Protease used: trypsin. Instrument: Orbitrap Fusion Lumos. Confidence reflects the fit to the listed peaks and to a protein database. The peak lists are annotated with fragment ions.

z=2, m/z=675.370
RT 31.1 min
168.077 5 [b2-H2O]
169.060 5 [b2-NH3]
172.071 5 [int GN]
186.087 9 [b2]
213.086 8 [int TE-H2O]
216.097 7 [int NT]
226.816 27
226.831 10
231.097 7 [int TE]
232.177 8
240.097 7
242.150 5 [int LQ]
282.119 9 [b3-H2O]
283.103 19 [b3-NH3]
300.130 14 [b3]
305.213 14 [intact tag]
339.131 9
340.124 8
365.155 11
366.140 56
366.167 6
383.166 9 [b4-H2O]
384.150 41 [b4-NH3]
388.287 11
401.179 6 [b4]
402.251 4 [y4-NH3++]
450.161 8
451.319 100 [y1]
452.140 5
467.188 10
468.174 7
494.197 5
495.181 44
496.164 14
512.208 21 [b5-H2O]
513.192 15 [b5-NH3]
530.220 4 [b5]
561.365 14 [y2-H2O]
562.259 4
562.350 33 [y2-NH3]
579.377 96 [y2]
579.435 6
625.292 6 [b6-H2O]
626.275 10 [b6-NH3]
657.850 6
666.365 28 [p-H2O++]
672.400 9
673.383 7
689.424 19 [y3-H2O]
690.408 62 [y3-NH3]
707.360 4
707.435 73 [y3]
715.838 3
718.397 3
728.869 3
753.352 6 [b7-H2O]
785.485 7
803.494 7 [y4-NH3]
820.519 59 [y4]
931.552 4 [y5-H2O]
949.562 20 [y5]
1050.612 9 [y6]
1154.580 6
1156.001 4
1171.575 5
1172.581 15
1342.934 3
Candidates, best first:
* QGNTELQQK[TMTpro] (0.99)
PTMs: a TMTpro tag on K9 | Molecular formula: C50[13C]7H97N15[15N]2O20 | Calculated mass: 1348.7271 Da | Matched intensity: 70% | Backbone bonds with an ion: 7 of 8 | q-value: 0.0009 | Neutral mass: 1348.725 Da | Residues whose order the peaks leave open: Q1-G2